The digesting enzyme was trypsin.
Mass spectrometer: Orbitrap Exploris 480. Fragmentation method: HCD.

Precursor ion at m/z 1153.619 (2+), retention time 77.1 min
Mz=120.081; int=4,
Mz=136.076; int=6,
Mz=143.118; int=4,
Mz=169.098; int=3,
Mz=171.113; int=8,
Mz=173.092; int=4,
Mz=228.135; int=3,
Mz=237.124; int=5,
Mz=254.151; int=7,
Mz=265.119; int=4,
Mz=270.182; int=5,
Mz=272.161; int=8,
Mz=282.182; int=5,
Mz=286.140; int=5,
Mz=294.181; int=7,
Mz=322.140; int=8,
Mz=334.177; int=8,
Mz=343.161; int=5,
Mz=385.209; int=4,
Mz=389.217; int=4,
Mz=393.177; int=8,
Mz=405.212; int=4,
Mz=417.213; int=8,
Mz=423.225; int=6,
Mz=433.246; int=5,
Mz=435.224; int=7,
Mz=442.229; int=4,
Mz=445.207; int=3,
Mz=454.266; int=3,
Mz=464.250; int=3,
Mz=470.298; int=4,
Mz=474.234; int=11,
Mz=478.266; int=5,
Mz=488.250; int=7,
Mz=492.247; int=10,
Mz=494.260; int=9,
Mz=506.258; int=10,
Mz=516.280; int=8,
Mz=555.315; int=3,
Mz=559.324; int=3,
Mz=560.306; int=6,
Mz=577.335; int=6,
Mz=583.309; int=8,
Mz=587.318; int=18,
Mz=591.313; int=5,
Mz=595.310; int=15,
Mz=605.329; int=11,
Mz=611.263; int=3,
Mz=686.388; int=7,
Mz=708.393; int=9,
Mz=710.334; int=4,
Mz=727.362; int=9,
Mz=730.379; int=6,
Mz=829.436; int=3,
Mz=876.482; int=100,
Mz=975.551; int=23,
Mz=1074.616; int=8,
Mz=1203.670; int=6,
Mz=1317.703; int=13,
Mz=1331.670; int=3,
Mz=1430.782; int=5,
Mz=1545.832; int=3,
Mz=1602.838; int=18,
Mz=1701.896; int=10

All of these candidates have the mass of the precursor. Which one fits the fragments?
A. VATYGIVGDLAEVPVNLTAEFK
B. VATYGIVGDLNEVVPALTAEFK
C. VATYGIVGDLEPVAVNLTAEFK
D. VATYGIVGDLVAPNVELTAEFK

B, sequence VATYGIVGDLNEVVPALTAEFK. b and y ions matched: 15 for A, 20 for B, 15 for C and 15 for D.

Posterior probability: 99%
Fragment ions:
294.18 → y2
423.23 → y3
494.26 → y4
595.31 → y5
708.39 → y6
876.48 → y8
975.55 → y9
1074.62 → y10
1203.67 → y11
1317.70 → y12
1430.78 → y13
1545.83 → y14
1602.84 → y15
1701.90 → y16
171.11 → b2
272.16 → b3
435.22 → b4
492.25 → b5
605.33 → b6
1331.67 → b13
405.21 → y3-H2O
254.15 → b3-H2O
417.21 → b4-H2O
474.23 → b5-H2O
587.32 → b6-H2O
686.39 → b7-H2O
143.12 → a2
464.25 → a5
577.34 → a6
169.10 → int PA
173.09 → int AT
228.14 → int LN
237.12 → int TY-CO
265.12 → int TY
270.18 → int GIV
282.18 → int PAL
286.14 → int GDL
322.14 → int TYG
334.18 → int YGI
343.16 → int DLN
385.21 → int IVGD
393.18 → int ATYG
433.25 → int YGIV
442.23 → int NEVV
454.27 → int PALTA
583.31 → int PALTAE
120.08 → imm(F)
136.08 → imm(Y)